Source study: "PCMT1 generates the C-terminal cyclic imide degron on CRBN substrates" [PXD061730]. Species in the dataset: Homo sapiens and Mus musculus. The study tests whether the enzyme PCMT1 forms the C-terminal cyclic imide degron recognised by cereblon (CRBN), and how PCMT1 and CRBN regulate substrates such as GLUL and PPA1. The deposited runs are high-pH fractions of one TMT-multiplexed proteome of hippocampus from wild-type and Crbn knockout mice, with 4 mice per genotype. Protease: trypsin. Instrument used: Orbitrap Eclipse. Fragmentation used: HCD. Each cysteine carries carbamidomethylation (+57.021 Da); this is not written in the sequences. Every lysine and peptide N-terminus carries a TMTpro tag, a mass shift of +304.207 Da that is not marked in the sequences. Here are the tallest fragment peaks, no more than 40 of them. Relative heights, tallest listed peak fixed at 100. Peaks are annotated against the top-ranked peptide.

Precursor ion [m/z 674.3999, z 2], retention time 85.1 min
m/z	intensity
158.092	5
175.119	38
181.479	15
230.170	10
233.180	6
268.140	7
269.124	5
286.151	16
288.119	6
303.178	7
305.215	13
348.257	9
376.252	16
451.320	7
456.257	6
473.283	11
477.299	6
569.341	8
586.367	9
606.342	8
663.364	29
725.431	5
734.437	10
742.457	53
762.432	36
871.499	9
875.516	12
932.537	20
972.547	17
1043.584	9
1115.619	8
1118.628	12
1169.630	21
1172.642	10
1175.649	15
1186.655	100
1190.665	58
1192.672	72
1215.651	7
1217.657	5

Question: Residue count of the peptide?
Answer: 10 residues in total.

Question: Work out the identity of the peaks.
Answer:
175.12  y1
303.18  y2
473.28  y4
586.37  y5
742.46  y7
871.50  y8
972.55  y9
376.25  b1
477.30  b2
606.34  b3
663.36  b4
762.43  b5
875.52  b6
932.54  b7
158.09  y1-17
286.15  y2-17
456.26  y4-17
569.34  y5-17
725.43  y7-17
348.26  a1
734.44  a5
288.12  internal-TEG
305.22  tag ion

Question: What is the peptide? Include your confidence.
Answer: ATEGVLGLQR
P(correct): 99%

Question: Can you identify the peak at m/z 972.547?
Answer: m/z 972.547 is identified as y9, representing the last 9 residues (TEGVLGLQR), charge 1+.